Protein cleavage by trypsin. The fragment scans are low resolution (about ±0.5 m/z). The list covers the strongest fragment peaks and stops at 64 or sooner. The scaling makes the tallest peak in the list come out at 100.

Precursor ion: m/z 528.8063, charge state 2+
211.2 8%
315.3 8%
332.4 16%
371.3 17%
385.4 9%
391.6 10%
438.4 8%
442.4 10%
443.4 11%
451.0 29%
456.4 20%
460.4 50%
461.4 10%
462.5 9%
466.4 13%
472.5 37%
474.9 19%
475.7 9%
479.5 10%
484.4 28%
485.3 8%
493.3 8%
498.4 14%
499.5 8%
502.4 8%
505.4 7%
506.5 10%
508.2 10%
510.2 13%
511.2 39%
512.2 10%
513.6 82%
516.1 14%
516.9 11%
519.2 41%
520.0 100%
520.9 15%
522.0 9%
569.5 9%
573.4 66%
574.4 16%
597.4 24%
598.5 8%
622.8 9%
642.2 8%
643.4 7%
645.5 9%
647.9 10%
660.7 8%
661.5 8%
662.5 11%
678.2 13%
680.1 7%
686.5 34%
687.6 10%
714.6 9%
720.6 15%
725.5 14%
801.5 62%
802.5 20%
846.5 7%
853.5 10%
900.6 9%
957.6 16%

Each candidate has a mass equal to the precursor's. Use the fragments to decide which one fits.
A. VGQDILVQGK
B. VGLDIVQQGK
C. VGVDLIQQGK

The answer is C. Per candidate, the matched b and y ions number 8 for A, 11 for B and 14 for C.

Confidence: 99%
Fragment assignments:
332.4,y3
371.3,b4
451.0,y8++
456.4,a5
460.4,y4
461.4,y4 iso1
466.4,b5-H2O
479.5,y9++
484.4,b5
485.3,b5 iso1
520.0,precursor-H2O++
569.5,a6
573.4,y5
574.4,y5 iso1
597.4,b6
598.5,b6 iso1
686.5,y6
687.6,y6 iso1
725.5,b7
801.5,y7
802.5,y7 iso1
853.5,b8
900.6,y8
957.6,y9